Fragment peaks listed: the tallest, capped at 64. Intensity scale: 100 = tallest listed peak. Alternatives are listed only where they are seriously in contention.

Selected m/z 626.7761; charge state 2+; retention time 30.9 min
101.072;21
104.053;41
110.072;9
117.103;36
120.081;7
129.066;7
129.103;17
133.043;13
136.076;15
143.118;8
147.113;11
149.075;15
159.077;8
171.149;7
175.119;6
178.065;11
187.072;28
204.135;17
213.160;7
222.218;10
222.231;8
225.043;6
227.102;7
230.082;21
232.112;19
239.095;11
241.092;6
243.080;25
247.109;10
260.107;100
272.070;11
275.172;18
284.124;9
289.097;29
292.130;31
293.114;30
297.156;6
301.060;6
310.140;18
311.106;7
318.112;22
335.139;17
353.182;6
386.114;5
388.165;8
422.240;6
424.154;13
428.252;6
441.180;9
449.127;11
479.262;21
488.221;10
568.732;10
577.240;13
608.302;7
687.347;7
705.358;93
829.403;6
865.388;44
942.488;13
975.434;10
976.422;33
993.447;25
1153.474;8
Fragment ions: Q immonium = 101.072 | F immonium = 120.081 | int AG = 129.066 | y1-18 = 129.103 | C(cam) immonium = 133.043 | y1 = 147.113 | int EG-28 = 159.077 | int EG = 187.072 | y2 = 204.135 | int PE = 227.102 | a2 = 232.112 | b2 = 260.107 | y3 = 275.172 | int PEG = 284.124 | int C[Carbamidomethyl]Q = 289.097 | y7^2+ = 353.182 | b3 = 388.165 | y4 = 422.240 | int C[Carbamidomethyl]QC[Carbamidomethyl] = 449.127 | y5 = 479.262 | y9-18^2+ = 488.221 | y10-17^2+ = 568.732 | y10^2+ = 577.240 | y6 = 608.302 | y7-18 = 687.347 | y7 = 705.358 | y8 = 865.388 | y9-18 = 975.434 | y9-17 = 976.422 | y9 = 993.447 | y10 = 1153.474
Peptide matches:
1) VC[Carbamidomethyl]QC[Carbamidomethyl]PEGFAGK (confidence 99%)
Molecular formula: C52H81N15O17S2 | Mass error: +0.0 ppm | Cleavages seen: 10 of 10 | Species: Homo sapiens | Order not fixed by the main ion series: none

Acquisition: The sample was obtained from Homo sapiens. Conditions of this sample: material: bladder tissue; method: LC-MS/MS, Q Exactive HF. Precursors were fragmented using HCD.